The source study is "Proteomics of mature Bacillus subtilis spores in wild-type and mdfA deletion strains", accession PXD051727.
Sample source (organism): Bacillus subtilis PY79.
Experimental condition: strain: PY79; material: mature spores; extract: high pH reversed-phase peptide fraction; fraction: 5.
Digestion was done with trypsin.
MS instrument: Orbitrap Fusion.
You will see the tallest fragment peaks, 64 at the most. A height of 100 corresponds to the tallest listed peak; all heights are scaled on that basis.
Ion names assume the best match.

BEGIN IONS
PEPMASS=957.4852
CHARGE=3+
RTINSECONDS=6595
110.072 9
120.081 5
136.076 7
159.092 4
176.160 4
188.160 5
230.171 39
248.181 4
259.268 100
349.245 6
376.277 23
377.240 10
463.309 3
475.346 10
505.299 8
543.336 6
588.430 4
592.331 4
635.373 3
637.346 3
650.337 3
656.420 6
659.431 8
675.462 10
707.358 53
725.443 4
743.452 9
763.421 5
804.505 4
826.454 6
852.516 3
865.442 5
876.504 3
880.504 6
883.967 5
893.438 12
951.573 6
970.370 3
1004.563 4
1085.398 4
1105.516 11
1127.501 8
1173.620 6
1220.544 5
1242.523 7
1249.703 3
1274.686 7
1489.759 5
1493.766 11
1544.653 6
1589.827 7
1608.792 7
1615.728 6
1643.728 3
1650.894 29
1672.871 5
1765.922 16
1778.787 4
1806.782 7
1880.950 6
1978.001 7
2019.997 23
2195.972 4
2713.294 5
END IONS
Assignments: no ion series assigned
Proposed sequence: unidentified
Neutral mass: 2869.434 Da